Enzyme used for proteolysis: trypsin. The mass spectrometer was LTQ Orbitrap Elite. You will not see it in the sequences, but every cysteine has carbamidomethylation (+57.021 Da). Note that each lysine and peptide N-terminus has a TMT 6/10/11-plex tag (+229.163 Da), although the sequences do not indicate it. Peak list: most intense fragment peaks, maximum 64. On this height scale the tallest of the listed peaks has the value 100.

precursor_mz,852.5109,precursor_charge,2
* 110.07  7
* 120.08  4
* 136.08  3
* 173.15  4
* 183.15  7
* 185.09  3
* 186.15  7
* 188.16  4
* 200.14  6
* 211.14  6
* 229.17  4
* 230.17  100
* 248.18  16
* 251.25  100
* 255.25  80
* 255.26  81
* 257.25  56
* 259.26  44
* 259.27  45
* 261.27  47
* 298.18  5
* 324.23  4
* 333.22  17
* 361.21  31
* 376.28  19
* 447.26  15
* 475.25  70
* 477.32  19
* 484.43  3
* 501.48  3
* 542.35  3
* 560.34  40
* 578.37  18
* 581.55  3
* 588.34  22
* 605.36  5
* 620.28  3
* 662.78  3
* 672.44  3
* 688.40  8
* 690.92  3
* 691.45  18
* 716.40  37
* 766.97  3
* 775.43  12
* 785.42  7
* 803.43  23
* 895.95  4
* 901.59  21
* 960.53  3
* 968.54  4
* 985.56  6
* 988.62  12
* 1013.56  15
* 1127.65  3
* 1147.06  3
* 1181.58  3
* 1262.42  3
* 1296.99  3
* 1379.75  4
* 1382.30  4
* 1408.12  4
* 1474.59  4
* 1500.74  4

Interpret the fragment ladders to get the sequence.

The uncharged mass of the precursor at m/z 852.5109 (2+) is 1703.007 Da.

y ladder from the C-terminus, baseline water + proton = 19.018:
y1 376.28: +357.26 = K(+229.16)
y2 477.32: +101.04 = T
y3 578.37: +101.05 = T
y4 691.45: +113.08 = L/I
y6 901.59: +210.14 = a gap, perhaps L/I + P
y7 988.62: +87.03 = S
Delta mass, final y ion to intact peptide (MH+): 715.39 = a stretch of undetermined residues

We read the b series from the N-terminus, starting from a proton (1.007):
b1 361.21: +360.20 = M with the terminal +229.16
b2 475.25: +114.04 = N
b3 588.34: +113.09 = L/I
b4 716.40: +128.06 = Q
b5 803.43: +87.03 = S
b7 1013.56: +210.13 = a gap, perhaps L/I + P

Combined: MNLQS[gap 210.13]LTTK. These steps give only the mass of each gap. Each L may be isoleucine.

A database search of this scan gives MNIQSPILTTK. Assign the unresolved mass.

210.13: PI, 210.137 by calculation
Total: 1703.006 Da calculated, 1703.007 Da from the precursor.

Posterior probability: 0.99
Peak labels:
230.17 → intact tag
475.25 → b(2)
560.34 → a(3)
716.40 → b(4)
361.21 → b(1)
803.43 → b(5)
588.34 → b(3)
901.59 → y(6)
477.32 → y(2)
376.28 → y(1)
578.37 → y(3)
691.45 → y(4)
333.22 → a(1)
1013.56 → b(7)
447.26 → a(2)
775.43 → a(5)
988.62 → y(7)
688.40 → a(4)
785.42 → b(5)-18
985.56 → a(7)
298.18 → internal SPI
324.23 → internal PIL